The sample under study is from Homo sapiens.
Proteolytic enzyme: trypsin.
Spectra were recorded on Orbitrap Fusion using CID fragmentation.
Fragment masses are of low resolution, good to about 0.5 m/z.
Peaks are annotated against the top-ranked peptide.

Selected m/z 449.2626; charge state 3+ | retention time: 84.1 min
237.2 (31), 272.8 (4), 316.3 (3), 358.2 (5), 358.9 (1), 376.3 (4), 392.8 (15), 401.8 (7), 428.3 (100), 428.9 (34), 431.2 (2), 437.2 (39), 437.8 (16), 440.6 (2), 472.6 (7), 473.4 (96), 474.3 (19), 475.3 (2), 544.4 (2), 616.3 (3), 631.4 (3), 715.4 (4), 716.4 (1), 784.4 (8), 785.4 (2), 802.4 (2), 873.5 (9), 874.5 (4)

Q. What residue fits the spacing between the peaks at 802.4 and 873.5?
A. The residue matching the gap of 71.1 is alanine (A), residue mass 71.0.

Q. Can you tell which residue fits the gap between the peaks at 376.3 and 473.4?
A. The step is 97.1; proline (P) has residue mass 97.1 and matches it.

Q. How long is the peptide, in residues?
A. 9 residues in total.

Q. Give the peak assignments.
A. 237.2: y2^2+; 272.8: y3^2+; 316.3: y4^2+; 358.2: b5^2+; 376.3: y1; 392.8: b6-H2O^2+; 401.8: b6^2+; 428.3: b7-H2O^2+; 437.2: b7^2+; 473.4: y2; 474.3: y2 13C; 544.4: y3; 616.3: b4; 631.4: y4; 715.4: b5; 716.4: b5 13C; 784.4: b6-H2O; 785.4: b6-H2O 13C; 802.4: b6; 873.5: b7; 874.5: b7 13C

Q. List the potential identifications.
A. (+229.16)-GDVDVSAPK(+229.16) (secure)

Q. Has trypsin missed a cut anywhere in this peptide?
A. None present.

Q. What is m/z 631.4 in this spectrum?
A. The signal at m/z 631.4 corresponds to y4, namely the last 4 residues (SAPK), charge 1+.

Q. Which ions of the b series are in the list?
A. b4, b5, b6 and b7.

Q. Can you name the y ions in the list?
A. y1, y2, y3 and y4.